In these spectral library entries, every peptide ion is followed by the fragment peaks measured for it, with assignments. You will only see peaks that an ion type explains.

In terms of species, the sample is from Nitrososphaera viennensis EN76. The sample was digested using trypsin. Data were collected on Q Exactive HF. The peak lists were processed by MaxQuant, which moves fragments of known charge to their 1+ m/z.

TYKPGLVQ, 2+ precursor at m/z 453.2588
mz[70.066]=14 (imm. P)
mz[72.081]=54 (imm. V)
mz[74.061]=15 (a1)
mz[84.045]=12 (imm. Q-NH3)
mz[84.081]=16 (imm. K-NH3)
mz[86.097]=33 (imm. L/I)
mz[101.071]=11 (imm. Q)
mz[130.050]=47 (y1-NH3)
mz[136.076]=7 (imm. Y)
mz[143.118]=12 (GL-CO internal)
mz[147.076]=100 (y1)
mz[171.113]=5 (GL internal)
mz[237.123]=57 (a2)
mz[246.145]=14 (y2)
mz[265.118]=5 (b2)
mz[268.166]=21 (PGL internal)
mz[367.234]=24 (PGLV internal)
mz[396.260]=14 (KPGL internal)
mz[513.303]=16 (y5)
mz[641.400]=38 (y6)
mz[660.372]=26 (b6)
mz[759.439]=10 (b7)
mz[804.461]=5 (y7)
mz[905.515]=19 (precursor)
Match confidence: confident, 98%